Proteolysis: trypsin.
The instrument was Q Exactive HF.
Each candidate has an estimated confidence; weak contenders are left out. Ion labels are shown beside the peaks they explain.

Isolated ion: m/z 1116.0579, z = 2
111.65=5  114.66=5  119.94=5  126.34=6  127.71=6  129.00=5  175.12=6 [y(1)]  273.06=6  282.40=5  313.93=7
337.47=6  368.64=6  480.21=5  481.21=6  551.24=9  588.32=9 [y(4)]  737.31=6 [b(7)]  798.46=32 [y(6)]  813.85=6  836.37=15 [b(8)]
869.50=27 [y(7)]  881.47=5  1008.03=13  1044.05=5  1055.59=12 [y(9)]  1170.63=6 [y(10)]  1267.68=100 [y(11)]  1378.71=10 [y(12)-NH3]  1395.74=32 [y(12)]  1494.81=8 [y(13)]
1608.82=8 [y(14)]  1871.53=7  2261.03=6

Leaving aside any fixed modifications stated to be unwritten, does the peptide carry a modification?
No, there is none to report.

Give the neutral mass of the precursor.
Neutral mass = 2 × (m/z − 1.00728) = 2230.101 Da.

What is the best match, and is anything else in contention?
AVDSSYNVQPDSVAPIWNLR [very high, 99%]